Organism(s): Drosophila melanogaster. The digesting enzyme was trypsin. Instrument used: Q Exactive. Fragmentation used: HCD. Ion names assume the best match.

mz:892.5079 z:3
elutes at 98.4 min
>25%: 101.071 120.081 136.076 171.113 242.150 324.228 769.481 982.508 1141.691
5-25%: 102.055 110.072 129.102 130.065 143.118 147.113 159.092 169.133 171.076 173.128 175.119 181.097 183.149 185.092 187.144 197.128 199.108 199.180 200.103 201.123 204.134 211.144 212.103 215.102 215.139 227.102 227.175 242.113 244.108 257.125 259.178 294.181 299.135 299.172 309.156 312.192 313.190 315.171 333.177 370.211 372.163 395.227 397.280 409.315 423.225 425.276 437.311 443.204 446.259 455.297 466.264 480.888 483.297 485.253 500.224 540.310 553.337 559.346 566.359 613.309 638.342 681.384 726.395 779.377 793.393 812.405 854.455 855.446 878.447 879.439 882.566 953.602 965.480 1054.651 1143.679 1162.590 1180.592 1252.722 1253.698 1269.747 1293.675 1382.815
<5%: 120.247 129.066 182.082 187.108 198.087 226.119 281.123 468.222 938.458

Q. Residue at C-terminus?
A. Lysine, symbol K.

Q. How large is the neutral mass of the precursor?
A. With 1.00728 as the proton mass, (m/z − 1.00728) × 3 = 2674.502 Da.

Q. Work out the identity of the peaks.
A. [(147.11, "y1 +K"), (204.13, "y2 +G"), (333.18, "y3 +E"), (446.26, "y4 +L"), (559.35, "y5 +L"), (769.48, "y7 +PL"), (882.57, "y8 +I"), (953.60, "y9 +A"), (1054.65, "y10 +T"), (1141.69, "y11 +S"), (1269.75, "y12 +Q"), (1382.82, "y13 +I"), (171.11, "b2 +AV"), (242.15, "b3 +A"), (370.21, "b4 +Q"), (483.30, "b5 +L"), (540.31, "b6 +G"), (726.40, "b7 +W"), (854.46, "b8 +Q"), (982.51, "b9 +Q"), (1180.59, "b11 +PT"), (1293.68, "b12 +L"), (129.10, "y1-H2O"), (187.11, "y2-NH3"), (315.17, "y3-H2O"), (1252.72, "y12-NH3"), (466.26, "b5-NH3"), (965.48, "b9-NH3"), (1162.59, "b11-H2O"), (143.12, "a2"), (455.30, "a5"), (181.10, "int(PT-H2O)"), (183.15, "int(IP-CO)"), (187.14, "int(TL-CO)"), (197.13, "int(TL-H2O)"), (199.11, "int(PT)"), (199.18, "int(LI-CO)"), (200.10, "int(AQ)"), (211.14, "int(IP)"), (215.14, "int(TL)"), (226.12, "int(QP)"), (227.18, "int(LI)"), (244.11, "int(GW)"), (257.13, "int(QQ)"), (294.18, "int(PTL-H2O)"), (299.17, "int(VAQ)"), (312.19, "int(PTL)"), (324.23, "int(IPL)"), (372.16, "int(GWQ)"), (425.28, "int(PTLI)"), (437.31, "int(IPLL)"), (443.20, "int(WQQ)"), (485.25, "int(QLGW)"), (500.22, "int(GWQQ)"), (553.34, "int(PTLIQ)"), (101.07, "imm Q"), (102.06, "imm E"), (159.09, "imm W")]

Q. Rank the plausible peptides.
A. AVAQLGWQQPTLIQSTAIPLLLEGK, probability 0.99

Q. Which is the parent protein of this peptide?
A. Probable ATP-dependent RNA helicase DDX56 (Ddx56, Q9VRI0), residues 23 to 47.